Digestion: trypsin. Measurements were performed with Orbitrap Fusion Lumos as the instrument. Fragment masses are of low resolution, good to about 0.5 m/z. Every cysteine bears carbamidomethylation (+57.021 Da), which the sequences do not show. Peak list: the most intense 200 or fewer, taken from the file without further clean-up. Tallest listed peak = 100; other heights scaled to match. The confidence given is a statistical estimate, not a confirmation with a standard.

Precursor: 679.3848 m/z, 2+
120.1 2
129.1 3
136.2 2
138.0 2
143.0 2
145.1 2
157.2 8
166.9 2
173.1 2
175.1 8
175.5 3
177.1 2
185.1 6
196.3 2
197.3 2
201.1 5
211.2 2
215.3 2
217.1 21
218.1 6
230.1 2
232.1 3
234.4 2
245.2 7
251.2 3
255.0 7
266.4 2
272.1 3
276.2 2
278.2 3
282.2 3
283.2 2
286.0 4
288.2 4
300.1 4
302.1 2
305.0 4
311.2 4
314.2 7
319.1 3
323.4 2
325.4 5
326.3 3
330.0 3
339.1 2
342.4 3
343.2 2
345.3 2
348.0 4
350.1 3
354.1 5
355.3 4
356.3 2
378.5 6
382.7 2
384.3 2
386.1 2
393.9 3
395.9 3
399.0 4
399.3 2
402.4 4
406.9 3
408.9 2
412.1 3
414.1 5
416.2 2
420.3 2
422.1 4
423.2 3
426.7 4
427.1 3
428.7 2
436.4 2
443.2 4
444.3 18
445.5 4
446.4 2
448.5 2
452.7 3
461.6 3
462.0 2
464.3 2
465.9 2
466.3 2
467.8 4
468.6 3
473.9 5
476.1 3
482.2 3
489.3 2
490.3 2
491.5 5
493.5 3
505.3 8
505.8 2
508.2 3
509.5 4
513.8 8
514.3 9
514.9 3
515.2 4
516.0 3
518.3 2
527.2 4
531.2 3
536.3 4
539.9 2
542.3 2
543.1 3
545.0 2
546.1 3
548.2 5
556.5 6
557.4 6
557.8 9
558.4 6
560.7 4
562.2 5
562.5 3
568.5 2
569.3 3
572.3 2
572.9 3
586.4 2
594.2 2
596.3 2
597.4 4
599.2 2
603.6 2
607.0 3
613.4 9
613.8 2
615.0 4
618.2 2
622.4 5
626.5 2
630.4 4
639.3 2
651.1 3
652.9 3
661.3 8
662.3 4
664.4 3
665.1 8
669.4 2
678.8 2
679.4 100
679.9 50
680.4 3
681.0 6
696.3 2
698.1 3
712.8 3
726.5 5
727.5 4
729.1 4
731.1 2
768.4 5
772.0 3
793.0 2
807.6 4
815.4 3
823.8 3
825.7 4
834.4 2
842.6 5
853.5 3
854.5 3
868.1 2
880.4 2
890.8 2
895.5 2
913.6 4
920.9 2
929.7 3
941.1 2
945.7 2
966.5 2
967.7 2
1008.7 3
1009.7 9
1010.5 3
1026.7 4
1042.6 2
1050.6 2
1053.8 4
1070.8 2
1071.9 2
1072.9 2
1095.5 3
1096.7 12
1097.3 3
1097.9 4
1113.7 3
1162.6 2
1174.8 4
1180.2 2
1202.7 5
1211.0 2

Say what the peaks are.
175.1 y1 +R; 288.2 y2 +L; 444.3 y3 +R; 630.4 y5 +AD; 842.6 y7 +VL; 1026.7 y9 +PS; 513.8 y9^2; 1113.7 y10 +S; 557.8 y10^2; 245.2 b2 +MI; 157.2 y1-H2O; 314.2 b3-H2O; 217.1 a2; 445.5 y3+i

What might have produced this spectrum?
MISPSVLADRLR
Confidence: near certain
Competing matches: none in contention

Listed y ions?
y1, y2, y3, y5, y7, y9 and y10.

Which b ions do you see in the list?
b2.